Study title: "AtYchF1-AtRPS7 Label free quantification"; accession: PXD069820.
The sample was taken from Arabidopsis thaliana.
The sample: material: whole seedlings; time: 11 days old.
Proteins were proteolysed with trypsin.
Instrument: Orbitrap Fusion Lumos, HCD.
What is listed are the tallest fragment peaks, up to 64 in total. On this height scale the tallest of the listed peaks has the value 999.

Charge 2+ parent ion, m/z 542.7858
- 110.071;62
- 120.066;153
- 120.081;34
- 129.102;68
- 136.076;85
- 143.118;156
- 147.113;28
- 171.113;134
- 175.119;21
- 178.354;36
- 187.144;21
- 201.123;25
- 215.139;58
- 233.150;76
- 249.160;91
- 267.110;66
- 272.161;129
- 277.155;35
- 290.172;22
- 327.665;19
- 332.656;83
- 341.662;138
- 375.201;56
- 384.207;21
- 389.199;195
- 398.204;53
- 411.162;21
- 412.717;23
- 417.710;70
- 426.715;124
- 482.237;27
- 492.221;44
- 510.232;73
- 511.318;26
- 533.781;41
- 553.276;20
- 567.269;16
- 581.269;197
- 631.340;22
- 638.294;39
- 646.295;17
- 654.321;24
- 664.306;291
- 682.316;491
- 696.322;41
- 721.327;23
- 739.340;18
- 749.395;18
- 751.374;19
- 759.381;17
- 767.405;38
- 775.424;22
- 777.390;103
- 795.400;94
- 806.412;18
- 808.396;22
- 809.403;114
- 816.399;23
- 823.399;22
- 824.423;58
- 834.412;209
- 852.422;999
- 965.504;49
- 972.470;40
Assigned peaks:
* 120.066 = y1 +T
* 233.150 = y2 +I
* 290.172 = y3 +G
* 267.110 = b2 +HE
* 411.162 = b4 +GS
* 510.232 = b5 +V
* 581.269 = b6 +A
* 682.316 = b7 +T
* 341.662 = b7++
* 795.400 = b8 +I
* 398.204 = b8++
* 852.422 = b9 +G
* 426.715 = b9++
* 965.504 = b10 +I
* 215.139 = y2-H2O
* 272.161 = y3-H2O
* 492.221 = b5-H2O
* 664.306 = b7-H2O
* 332.656 = b7-H2O++
* 777.390 = b8-H2O
* 389.199 = b8-H2O++
* 834.412 = b9-H2O
* 417.710 = b9-H2O++
* 482.237 = a5
* 553.276 = a6
* 654.321 = a7
* 767.405 = a8
* 824.423 = a9
* 533.781 = precursor-H2O++
* 143.118 = int. VA-CO
* 171.113 = int. VA
* 110.071 = imm. H
What it could be:
1. HEGSVATIGIT: 0.99
Modifications: none
Chemical formula: C46H77N13O17
Calculated monoisotopic mass: 1083.5560 Da
Precursor mass error: +0.9 ppm
Observed mass: 1083.557 Da
Order not fixed by the main ion series: H1-E2, G3-S4